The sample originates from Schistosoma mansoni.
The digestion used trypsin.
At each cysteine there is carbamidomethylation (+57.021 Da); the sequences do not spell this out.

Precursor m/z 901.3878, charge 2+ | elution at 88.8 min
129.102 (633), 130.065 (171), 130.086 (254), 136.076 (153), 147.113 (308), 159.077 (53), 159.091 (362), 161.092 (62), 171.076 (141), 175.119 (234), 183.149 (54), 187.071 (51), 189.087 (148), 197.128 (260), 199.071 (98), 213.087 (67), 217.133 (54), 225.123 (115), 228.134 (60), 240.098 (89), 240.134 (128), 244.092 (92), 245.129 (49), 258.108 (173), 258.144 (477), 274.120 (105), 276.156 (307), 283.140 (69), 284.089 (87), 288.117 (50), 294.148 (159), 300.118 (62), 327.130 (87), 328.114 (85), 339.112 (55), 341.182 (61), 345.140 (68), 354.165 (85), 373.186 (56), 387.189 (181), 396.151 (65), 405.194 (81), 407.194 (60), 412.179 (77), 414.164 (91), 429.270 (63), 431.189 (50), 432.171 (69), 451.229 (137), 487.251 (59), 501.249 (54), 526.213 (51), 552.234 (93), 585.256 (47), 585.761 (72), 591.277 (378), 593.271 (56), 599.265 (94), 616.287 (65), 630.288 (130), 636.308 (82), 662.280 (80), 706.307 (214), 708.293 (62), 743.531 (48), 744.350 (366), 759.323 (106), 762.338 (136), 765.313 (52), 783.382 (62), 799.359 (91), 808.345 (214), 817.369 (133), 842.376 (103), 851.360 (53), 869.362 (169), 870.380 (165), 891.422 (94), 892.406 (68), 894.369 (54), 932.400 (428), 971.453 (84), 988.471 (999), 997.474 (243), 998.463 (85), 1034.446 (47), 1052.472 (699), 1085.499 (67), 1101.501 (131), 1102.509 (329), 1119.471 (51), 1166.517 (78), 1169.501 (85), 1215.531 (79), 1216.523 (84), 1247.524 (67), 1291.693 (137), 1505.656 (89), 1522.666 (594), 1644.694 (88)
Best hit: STSSSWNPFGAQEEM[+15.9949]K
Confidence: 90%
Alternative assignments: none in contention
Chemical formula: C76H112N20O29S | Intensity explained: 39% | Bond coverage: 7 of 15
Matched peaks: [(147.113, "y1"), (294.148, "y2"), (552.234, "y4"), (808.345, "y7"), (1052.472, "y9"), (1166.517, "y10"), (189.087, "b2"), (129.102, "y1-H2O"), (130.086, "y1-NH3"), (662.280, "y5-H2O"), (744.350, "y7-CH4SO"), (891.422, "y8-CH4SO"), (988.471, "y9-CH4SO"), (1102.509, "y10-CH4SO"), (171.076, "b2-H2O"), (258.108, "b3-H2O"), (345.140, "b4-H2O"), (432.171, "b5-H2O"), (161.092, "a2"), (373.186, "int. PFGA"), (501.249, "int. PFGAQ"), (630.288, "int. PFGAQE"), (159.091, "imm W")]